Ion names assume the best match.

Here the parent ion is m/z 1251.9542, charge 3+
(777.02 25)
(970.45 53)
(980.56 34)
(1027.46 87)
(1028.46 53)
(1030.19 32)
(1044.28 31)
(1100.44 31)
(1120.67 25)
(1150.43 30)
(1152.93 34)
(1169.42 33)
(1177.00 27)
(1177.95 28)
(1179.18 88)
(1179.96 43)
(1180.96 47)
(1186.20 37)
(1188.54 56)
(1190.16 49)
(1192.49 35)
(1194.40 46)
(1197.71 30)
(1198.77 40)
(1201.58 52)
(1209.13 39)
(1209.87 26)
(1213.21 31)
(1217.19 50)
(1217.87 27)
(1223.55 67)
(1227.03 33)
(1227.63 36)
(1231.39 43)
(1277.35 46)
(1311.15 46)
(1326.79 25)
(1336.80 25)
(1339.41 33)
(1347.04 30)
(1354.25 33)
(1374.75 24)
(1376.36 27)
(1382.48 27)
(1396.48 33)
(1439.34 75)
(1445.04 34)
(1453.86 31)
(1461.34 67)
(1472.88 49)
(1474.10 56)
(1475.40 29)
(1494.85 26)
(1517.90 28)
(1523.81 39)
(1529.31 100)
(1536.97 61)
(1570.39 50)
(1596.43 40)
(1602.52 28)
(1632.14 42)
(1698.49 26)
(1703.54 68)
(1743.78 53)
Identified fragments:
970.45: y9
1027.46: y10 +G
1179.18: y22++
1472.88: y28++
1529.31: y29++ +L
1743.78: b17
1188.54: b23++
1028.46: y10 isotope
Possible identities:
#1 LNALN[Deamidated]GLLEGSNSLSC[Carbamidomethyl]VSSELTDTSYGPNLLEGLSK (50%)
#2 LNALNGLLEGSNSLSC[Carbamidomethyl]VSSELTDTSYGPNLLEGLSK as its M+1 isotope (20%)
#3 LN[Deamidated]ALNGLLEGSNSLSC[Carbamidomethyl]VSSELTDTSYGPNLLEGLSK (10%)
#4 LNALNGLLEGSN[Deamidated]SLSC[Carbamidomethyl]VSSELTDTSYGPNLLEGLSK (10%)
Observed mass: 3752.841 Da

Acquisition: Digestion: trypsin. Fragmentation used: CID. Fragments were measured at unit resolution, so match them within 0.5 m/z.